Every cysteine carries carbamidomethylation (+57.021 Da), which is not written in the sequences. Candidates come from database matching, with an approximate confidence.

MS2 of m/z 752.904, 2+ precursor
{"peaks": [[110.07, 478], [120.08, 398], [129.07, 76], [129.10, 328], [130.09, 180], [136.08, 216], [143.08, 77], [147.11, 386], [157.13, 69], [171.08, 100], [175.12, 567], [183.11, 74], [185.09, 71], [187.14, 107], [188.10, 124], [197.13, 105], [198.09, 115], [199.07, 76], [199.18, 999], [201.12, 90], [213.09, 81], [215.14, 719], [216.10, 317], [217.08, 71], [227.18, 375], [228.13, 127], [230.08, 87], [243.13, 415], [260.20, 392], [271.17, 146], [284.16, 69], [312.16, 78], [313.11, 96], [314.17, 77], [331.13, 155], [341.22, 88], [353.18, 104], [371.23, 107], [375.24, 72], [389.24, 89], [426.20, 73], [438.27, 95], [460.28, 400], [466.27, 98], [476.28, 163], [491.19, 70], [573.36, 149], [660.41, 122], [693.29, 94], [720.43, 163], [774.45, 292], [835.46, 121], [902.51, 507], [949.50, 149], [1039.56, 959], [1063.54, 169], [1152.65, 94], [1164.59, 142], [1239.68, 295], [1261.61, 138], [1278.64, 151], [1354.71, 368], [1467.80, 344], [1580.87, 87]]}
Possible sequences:
- LLNTNNDFIAELK: 99%
Chemical formula: C67H109N17O22; Theoretical neutral mass: 1503.7933 Da; Share of listed intensity explained: 37%; Bond coverage: 11 of 12; Residues the ladder does not order: none
Assignments: a2 at 199.18, y4 at 460.28, imm. F at 120.08, y2 at 260.20, y1 at 147.11, b2 at 227.18, y1-H2O at 129.10, y1-NH3 at 130.09, y9 at 1063.54, y6 at 720.43, y11 at 1278.64, y5 at 573.36, y8 at 949.50, y10 at 1164.59, y11-NH3 at 1261.61, y7 at 835.46, y3-H2O at 371.23, y3 at 389.24, b3 at 341.22, internal IAE at 314.17, internal NNDF at 491.19

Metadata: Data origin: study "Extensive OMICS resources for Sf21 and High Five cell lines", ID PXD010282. Organisms in this study: Spodoptera frugiperda and Trichoplusia ni. The peptides result from digestion with trypsin. Fragment m/z values are singly charged equivalents where a charge could be assigned, and as recorded otherwise.